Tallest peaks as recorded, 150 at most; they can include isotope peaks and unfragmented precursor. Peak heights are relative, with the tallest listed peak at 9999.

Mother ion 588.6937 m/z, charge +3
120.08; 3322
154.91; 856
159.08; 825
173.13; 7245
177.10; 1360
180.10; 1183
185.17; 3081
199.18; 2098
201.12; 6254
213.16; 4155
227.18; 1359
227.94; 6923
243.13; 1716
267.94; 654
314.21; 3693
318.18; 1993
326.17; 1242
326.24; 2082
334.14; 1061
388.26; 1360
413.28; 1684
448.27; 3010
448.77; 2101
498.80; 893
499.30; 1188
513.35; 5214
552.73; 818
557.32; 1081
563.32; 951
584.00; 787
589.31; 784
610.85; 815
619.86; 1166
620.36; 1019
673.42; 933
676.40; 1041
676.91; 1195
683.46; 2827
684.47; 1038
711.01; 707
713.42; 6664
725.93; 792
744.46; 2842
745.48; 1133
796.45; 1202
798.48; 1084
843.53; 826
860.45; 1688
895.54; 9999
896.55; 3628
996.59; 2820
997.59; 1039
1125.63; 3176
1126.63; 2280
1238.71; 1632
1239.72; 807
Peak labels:
513.35	y4
683.46	y6 +GI
798.48	y7 +D
895.54	y8 +P
448.27	y8 2+
996.59	y9 +T
498.80	y9 2+
1125.63	y10 +E
563.32	y10 2+
1238.71	y11 +I
619.86	y11 2+
676.40	y12 2+ +I
725.93	y13 2+ +V
201.12	b2 +TV
314.21	b3 +I
413.28	b4 +V
610.85	y11-H2O 2+
173.13	a2
185.17	internal VI-CO
199.18	internal II-CO
213.16	internal VI
227.18	internal II
243.13	internal IE
326.24	internal IVI
448.77	y8 2+ isotope
620.36	y11 2+ isotope
676.91	y12 2+ isotope
1126.63	y10 isotope
1239.72	y11 isotope
Proposed peptide: TVIVIIETPDGIPIKR
Conf.: 0.99
Calculated mass: 1763.0557 Da
Mass error: +2.0 ppm
Bond coverage: 10 of 15
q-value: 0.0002
Probably co-isolated: GFIM(ox)PLDLGAK (2+), giving b3 318.18, y4 388.26, y7 713.42, y8 860.45

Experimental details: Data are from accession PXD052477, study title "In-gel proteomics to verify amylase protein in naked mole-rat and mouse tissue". Species in the dataset: Mus musculus and Heterocephalus glaber. Recorded for this sample: extract: in-gel tryptic digest. Proteins were proteolysed with trypsin. Data were collected with HCD fragmentation on Orbitrap Exploris 480.